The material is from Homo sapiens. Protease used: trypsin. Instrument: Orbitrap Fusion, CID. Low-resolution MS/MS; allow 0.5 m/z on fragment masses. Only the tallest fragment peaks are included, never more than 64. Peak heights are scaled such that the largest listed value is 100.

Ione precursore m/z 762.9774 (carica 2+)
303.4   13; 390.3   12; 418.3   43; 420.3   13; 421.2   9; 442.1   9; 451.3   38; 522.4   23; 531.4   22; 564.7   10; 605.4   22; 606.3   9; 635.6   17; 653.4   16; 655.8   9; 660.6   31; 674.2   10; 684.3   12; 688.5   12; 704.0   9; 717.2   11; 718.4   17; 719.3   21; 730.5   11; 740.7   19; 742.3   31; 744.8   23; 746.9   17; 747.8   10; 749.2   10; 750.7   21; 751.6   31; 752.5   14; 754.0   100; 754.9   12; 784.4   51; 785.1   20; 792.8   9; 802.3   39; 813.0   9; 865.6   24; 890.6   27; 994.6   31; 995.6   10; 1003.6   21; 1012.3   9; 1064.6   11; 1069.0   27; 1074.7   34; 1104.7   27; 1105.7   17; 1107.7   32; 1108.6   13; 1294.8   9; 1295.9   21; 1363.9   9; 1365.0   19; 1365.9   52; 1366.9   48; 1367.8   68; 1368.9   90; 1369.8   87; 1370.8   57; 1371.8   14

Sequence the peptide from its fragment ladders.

Precursor m/z = 762.9774, charge = 2+, neutral mass = 1523.940 Da.

In the y series, reading runs from the C-terminus and begins at water plus a proton (19.018):
y1 451.3: +432.3 = K(+304.21)
y2 522.4: +71.1 = A
y3 635.6: +113.2 = L/I
y5 865.6: +230.0 = maybe D + D, or E + T, or M + V; order not shown
y6 994.6: +129.0 = E
y7 1107.7: +113.1 = L/I
Step from the last y ion to MH+: 417.2 = L/I with the terminal +304.21

b ladder, starting at 1.007 for a proton, read from the N-terminus:
b1 418.3: +417.3 = L/I with the terminal +304.21
b2 531.4: +113.1 = L/I
b3 660.6: +129.2 = E
b5 890.6: +230.0 = maybe D + D, or E + T, or M + V; order not shown
b6 1003.6: +113.0 = L/I
b7 1074.7: +71.1 = A
The whole peptide (MH+ - H2O) lies 432.2 above the last b ion, matching K(+304.21)

That gives (tmtpro)-LLE<gap 230.0>LAK(tmtpro); these steps do not settle the rest. Mass does not tell L from I, so L stands for either.

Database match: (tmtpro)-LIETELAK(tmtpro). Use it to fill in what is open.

TE accounts for the 230.0 gap (calc. 230.090).
Calculated mass 1523.942 Da; observed 1523.940 Da.

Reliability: good, 95%
Fragment assignments: 451.3 -> y1, 522.4 -> y2, 635.6 -> y3, 865.6 -> y5, 994.6 -> y6, 1107.7 -> y7, 418.3 -> b1, 531.4 -> b2, 660.6 -> b3, 890.6 -> b5, 1003.6 -> b6, 1074.7 -> b7, 390.3 -> a1, 754.0 -> precursor-H2O^2, 995.6 -> y6+i, 1108.6 -> y7+i